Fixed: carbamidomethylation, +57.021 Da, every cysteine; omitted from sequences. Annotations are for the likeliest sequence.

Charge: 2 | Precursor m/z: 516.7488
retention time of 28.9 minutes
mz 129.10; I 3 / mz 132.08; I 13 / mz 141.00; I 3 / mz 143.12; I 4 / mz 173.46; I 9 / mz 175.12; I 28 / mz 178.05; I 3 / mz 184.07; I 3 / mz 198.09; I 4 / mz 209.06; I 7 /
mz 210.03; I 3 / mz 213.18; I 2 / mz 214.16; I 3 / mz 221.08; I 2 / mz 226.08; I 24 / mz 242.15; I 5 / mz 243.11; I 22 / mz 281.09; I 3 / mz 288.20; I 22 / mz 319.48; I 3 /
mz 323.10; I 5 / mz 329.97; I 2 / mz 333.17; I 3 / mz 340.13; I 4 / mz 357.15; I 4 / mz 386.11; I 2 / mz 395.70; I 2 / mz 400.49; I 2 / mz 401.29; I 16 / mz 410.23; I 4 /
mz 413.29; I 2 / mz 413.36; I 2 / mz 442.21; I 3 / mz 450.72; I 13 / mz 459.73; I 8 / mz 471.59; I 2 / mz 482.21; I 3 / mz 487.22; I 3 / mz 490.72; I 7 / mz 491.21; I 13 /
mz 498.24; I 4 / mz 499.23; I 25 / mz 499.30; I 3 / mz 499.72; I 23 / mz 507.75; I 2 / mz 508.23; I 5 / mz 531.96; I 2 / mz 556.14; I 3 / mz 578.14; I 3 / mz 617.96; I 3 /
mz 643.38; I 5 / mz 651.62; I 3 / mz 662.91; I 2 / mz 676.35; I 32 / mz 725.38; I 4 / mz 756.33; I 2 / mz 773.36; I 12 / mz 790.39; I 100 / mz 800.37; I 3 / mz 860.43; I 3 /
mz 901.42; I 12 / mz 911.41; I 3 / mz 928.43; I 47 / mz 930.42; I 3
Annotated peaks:
y1 175.12
y2 288.20
y3 401.29
y5 676.35
y6 790.39
y6^2 395.70
y7^2 459.73
b2 243.11
b3 357.15
y6-17 773.36
y7-17 901.42
y7-18^2 450.72
b2-17 226.08
b3-17 340.13
precursor-18^2 507.75
precursor-17^2 508.23
Sequence: NQNCDLLR, probability 99%
Modifications: only the fixed ones
Elemental formula: C40H69N15O15S
Theoretical neutral mass: 1031.4818 Da
Error: +1.2 ppm
Observed mass: 1031.483 Da
Order not shown by the fragments: C4-D5

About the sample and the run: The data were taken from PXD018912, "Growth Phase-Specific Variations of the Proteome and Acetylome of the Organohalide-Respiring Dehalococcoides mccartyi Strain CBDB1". Sample: Dehalococcoides mccartyi CBDB1. Recorded for this sample: strain: CBDB1; material: cells; medium: carbonate-buffered synthetic medium with acetate, hydrogen and 1,2,3-trichlorobenzene. Digestion of the proteins employed trypsin.